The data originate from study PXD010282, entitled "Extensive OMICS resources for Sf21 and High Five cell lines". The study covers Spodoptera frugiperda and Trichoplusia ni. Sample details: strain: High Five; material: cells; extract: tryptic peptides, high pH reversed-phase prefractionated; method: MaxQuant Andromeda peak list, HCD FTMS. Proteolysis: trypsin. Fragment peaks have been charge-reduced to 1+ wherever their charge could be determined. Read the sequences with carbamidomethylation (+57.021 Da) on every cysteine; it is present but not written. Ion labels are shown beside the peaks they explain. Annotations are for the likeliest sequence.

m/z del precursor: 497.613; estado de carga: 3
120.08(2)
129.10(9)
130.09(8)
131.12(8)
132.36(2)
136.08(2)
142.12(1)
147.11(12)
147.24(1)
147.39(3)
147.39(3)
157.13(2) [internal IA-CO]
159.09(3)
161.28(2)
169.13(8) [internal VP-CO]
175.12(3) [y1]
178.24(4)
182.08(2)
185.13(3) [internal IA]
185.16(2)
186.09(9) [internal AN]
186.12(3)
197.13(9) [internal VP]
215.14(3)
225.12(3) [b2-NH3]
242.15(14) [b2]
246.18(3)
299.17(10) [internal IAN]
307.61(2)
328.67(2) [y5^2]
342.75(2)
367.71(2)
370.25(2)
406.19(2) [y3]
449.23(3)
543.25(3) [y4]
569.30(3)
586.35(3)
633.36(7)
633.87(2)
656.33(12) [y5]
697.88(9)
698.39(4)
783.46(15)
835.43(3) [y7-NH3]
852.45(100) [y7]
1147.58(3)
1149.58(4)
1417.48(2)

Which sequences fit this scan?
{"LQIANVPVIHCAR": "confident, 99%"}

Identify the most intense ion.
m/z 852.45 is due to y7, that is, the last 7 residues (PVIHCAR), charge 1+.

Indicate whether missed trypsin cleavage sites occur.
Zero missed sites.

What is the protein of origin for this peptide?
Leucine-rich PPR motif-containing protein, mitochondrial (LOC113497831, A0A7E5VYJ3, Trichoplusia ni), residues 475 to 487.